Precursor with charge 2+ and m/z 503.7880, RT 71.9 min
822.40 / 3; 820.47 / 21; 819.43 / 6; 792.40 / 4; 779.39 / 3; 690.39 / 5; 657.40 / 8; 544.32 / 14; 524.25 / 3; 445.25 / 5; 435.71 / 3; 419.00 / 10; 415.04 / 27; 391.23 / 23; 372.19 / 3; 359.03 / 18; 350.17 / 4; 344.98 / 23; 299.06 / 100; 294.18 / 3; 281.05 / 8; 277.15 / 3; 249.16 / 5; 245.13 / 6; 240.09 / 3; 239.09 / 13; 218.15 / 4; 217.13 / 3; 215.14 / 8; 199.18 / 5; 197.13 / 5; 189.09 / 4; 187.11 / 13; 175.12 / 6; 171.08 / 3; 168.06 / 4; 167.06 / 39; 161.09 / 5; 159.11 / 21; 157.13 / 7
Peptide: SVYLVNGVR (secure, 99%)
Elemental formula: C45H75N13O13 | Error: +0.7 ppm | Share of listed intensity explained: 20% | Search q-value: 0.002 | Organism: Aquifex aeolicus | Measured neutral mass: 1005.561 Da | Peptide ends: one end was not made by the enzyme | Order not shown by the fragments: S1-V2, N6-V8
Assignments:
159.11 a2
175.12 y1
187.11 b2
350.17 b3
445.25 y4
544.32 y5
657.40 y6
820.47 y7

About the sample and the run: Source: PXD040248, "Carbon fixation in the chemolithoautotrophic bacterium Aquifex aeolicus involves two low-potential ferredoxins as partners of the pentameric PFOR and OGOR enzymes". The material is from Aquifex aeolicus. The digesting enzyme was trypsin. Instrument: Q Exactive, HCD.